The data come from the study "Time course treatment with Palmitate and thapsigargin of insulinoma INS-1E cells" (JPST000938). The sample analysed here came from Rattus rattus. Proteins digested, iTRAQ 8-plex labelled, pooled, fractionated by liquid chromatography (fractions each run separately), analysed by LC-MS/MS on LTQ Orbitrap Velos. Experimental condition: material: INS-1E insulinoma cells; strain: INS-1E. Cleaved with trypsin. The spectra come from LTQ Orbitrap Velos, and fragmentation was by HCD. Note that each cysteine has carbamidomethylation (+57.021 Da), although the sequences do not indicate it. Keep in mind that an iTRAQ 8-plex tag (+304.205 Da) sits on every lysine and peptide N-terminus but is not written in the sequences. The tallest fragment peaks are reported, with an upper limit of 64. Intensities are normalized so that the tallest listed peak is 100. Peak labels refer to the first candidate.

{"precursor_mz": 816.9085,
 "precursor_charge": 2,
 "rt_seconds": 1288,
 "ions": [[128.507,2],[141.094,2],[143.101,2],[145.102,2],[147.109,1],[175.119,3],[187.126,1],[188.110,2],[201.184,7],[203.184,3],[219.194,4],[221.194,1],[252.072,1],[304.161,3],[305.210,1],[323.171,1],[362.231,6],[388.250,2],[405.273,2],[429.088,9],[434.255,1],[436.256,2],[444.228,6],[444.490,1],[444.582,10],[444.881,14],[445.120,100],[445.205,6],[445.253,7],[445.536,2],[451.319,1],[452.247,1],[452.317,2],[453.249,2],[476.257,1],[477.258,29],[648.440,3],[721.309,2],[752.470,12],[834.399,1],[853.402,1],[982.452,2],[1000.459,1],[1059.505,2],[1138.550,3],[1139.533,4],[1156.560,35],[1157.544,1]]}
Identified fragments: y1+ (175.119); y2+ (304.161); y6+ (721.309); y7+ (834.399); y9+ (1059.505); y10+ (1156.560); b1+ (362.231); b2+ (477.258); y10-H2O+ (1138.550); y10-NH3+ (1139.533); internal PPQ (323.171); internal PPQL (436.256); whole tag (305.210); y10+ isotope (1157.544)
Shortlist:
* GDPPQLSNSEER, 99%
Chemical formula: C60[13C]7H109N20[15N]O26
Error: -2.0 ppm
Intensity explained: 30%
Bond coverage: 7 of 11
Source protein: mitogen-activated protein kinase kinase (Map2k4, A0ABK0L269)